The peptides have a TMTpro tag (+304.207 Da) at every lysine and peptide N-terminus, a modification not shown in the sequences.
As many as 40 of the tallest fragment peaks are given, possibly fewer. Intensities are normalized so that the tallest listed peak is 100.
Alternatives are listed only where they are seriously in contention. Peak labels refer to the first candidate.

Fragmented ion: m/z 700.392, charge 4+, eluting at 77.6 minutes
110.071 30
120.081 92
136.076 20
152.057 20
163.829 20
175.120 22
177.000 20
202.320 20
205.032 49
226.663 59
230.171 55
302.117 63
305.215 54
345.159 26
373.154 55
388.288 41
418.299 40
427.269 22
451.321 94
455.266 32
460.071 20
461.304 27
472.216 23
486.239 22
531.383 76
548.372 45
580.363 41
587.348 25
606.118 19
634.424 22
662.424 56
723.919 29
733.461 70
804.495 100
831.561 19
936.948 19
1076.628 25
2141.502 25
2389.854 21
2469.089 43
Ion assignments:
451.321	y(1) +K
580.363	y(2) +E
418.299	b(1) +I
531.383	b(2) +L
662.424	b(3) +M
733.461	b(4) +A
804.495	b(5) +A
634.424	a(3)
302.117	int PGM(ox)
373.154	int APGM(ox)
455.266	int IPPF
486.239	int PGM(ox)AI
120.081	immonium F
305.215	whole tag
Proposed peptide: ILMAAPGM(ox)AIPPFIM(ox)NTLEK (90%)
Elemental formula: C115[13C]14H214N24[15N]4O33S3
Theoretical neutral mass: 2797.5441 Da
Share of listed intensity explained: 52%
From protein: Sideroflexin-1 (SFXN1, Q9H9B4)
Residues: 234-253
Protein's organism: Homo sapiens
Residues the ladder does not order: P6-L18

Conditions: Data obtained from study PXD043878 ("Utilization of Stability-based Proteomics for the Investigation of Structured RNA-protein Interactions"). Species of origin: Homo sapiens. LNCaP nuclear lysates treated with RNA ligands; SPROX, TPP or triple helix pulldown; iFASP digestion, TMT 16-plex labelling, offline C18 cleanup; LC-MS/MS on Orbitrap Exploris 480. For digestion, trypsin was used. Instrument and fragmentation method: Orbitrap Exploris 480, HCD.